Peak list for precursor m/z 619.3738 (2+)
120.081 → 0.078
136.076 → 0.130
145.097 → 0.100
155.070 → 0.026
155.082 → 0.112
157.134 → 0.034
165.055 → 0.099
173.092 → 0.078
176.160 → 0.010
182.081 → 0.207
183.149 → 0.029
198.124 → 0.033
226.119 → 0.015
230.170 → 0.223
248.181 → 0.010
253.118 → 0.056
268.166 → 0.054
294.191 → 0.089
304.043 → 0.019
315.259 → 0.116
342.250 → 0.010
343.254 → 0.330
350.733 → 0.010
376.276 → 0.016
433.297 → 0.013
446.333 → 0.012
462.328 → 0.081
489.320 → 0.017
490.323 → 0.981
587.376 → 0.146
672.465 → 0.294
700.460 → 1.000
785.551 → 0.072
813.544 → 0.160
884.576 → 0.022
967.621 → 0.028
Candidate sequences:
#1 [TMT6plex]-LFPLLATAY, very strong
Mods: a TMT 6/10/11-plex tag on the N-terminus; Molecular formula: C59[13C]4H97N10[15N]O14; Theoretical neutral mass: 1236.7321 Da; Error: +0.8 ppm; Explained intensity: 89%; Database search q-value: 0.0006; Neutral mass: 1236.733 Da; Specificity: one end was not made by the enzyme; Order taken from the database: none
Annotation: 120.081 [imm(F)], 136.076 [imm(Y)], 145.097 [int AT-CO], 155.082 [int AT-H2O], 173.092 [int AT], 182.081 [y1], 230.170 [whole tag], 253.118 [y2], 315.259 [a1], 343.254 [b1], 462.328 [a2], 490.323 [b2], 587.376 [b3], 672.465 [a4], 700.460 [b4], 785.551 [a5], 813.544 [b5], 884.576 [b6], 967.621 [b7-H2O]

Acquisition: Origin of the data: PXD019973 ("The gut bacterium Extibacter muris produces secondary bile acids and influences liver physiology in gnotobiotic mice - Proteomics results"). The sample under study is from Mus musculus. Sample details: material: liver. Protease: trypsin. Acquired on Q Exactive HF.